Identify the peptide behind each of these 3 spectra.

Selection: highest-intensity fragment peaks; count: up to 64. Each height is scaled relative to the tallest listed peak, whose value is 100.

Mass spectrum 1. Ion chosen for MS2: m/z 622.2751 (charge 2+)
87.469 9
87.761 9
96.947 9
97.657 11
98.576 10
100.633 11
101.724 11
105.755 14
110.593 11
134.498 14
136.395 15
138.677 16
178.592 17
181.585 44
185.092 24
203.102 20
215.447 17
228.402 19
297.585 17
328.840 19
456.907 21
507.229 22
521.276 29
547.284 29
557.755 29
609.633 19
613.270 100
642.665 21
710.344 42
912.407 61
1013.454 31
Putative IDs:
  ETTSDYDREK [almost certain]
Modifications: none
Chemical formula: C50H78N14O23
Explained intensity: 46%
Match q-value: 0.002
Matched peaks:
* 547.284 = y4
* 710.344 = y5
* 912.407 = y7
* 1013.454 = y8
* 507.229 = y8 2+
* 557.755 = y9 2+
* 203.102 = a2
* 613.270 = precursor-H2O 2+

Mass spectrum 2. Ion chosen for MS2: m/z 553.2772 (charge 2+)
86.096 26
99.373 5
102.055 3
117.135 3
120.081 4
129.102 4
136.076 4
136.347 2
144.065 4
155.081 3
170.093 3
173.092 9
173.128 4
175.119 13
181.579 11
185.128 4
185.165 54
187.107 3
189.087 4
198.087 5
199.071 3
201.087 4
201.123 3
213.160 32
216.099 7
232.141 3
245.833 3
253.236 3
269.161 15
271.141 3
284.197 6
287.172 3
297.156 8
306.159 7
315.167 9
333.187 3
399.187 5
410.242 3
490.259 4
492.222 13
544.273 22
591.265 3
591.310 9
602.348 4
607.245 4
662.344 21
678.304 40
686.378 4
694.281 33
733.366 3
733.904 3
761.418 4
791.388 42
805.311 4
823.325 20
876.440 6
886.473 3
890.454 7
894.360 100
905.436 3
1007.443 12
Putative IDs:
  GASVISEETGR [almost certain]
Modifications: none
Chemical formula: C44H76N14O19
Explained intensity: 31%
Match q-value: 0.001
Matched peaks:
* 175.119 = y1
* 232.141 = y2
* 333.187 = y3
* 591.265 = y5
* 678.304 = y6
* 791.388 = y7
* 890.454 = y8
* 216.099 = b3
* 315.167 = b4
* 198.087 = b3-H2O
* 297.156 = b4-H2O
* 410.242 = b5-H2O
* 287.172 = a4
* 544.273 = precursor-H2O 2+
* 86.096 = L/I immonium
* 102.055 = E immonium

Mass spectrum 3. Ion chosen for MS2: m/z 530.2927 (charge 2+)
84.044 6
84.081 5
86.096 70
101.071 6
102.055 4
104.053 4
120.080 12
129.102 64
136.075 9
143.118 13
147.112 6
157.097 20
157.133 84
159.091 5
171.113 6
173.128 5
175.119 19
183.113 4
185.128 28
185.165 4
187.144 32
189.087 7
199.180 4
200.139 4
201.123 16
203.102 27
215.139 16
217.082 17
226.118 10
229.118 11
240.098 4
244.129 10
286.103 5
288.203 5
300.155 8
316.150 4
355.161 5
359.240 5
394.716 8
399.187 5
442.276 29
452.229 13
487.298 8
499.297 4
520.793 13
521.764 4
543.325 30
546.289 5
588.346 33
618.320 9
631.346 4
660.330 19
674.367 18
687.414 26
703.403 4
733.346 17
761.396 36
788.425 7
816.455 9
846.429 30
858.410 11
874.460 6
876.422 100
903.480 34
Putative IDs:
  VGSLDTSKPR [almost certain]
Modifications: none
Chemical formula: C44H78N14O16
Explained intensity: 27%
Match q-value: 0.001
Matched peaks:
* 175.119 = y1
* 487.298 = y4
* 588.346 = y5
* 816.455 = y7
* 903.480 = y8
* 157.097 = b2
* 244.129 = b3
* 226.118 = b3-H2O
* 129.102 = a2
* 316.150 = internal-SLD
* 84.081 = K-NH3 immonium
* 86.096 = L/I immonium

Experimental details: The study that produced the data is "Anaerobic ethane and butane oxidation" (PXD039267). Conditions of this sample: organism: enrichment culture dominated by Candidatus Alkanivorans nitratireducens; material: enrichment culture cells; treatment: ethane and nitrate; time: Phase 1 (nitrate reduction); setting: anaerobic bioreactor. Proteins were cut into peptides with trypsin. Instrument = Q Exactive; fragmentation = HCD.